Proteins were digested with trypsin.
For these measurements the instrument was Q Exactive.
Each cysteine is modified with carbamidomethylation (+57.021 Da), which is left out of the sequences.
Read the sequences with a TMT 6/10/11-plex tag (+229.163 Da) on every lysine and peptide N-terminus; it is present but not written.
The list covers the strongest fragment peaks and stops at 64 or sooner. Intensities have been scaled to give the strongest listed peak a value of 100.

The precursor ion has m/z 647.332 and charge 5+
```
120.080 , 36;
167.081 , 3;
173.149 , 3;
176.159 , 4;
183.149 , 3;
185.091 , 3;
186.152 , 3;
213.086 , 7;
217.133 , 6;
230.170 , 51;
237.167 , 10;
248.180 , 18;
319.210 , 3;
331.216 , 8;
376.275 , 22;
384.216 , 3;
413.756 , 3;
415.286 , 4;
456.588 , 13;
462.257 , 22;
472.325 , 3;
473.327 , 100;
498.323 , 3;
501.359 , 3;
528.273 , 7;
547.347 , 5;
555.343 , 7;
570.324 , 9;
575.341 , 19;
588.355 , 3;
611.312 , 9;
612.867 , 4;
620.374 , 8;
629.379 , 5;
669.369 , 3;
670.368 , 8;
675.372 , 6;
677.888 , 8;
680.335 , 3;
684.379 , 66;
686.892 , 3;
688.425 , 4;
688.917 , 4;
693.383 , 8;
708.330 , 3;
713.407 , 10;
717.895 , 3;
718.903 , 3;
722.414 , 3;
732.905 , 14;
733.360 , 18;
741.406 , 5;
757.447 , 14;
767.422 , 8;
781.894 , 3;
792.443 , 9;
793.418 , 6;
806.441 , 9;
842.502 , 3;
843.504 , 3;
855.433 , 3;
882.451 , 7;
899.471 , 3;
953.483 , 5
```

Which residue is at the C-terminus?
Lysine, i.e. K.

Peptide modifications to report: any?
Yes, modified as follows: phosphorylation on S5 and phosphorylation on T18.

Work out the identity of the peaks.
y1 376.28, y2 473.33, y2^2 237.17, y3 588.36, y8^2 669.37, b1 331.22, b2 462.26, b3 575.34, b4 688.43, b11^2 781.89, y8-98^2 620.37, y9-98^2 677.89, y10-98^2 713.41, b5-98 757.45, b8-98^2 570.32, b10-98^2 684.38, b11-98^2 732.91, b12-98^2 806.44, b14-98^2 899.47, a3 547.35, internal DP-28 185.09, internal DP 213.09, internal GK 415.29, internal PERLD 611.31, Imm-F 120.08, tag ion 230.17

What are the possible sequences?
TMIIS(ph)PERLDPFADGGKT(ph)PDPK - 0.99

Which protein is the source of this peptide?
Splicing factor 3B subunit 1 (SF3B1, O75533), residues 125 to 146.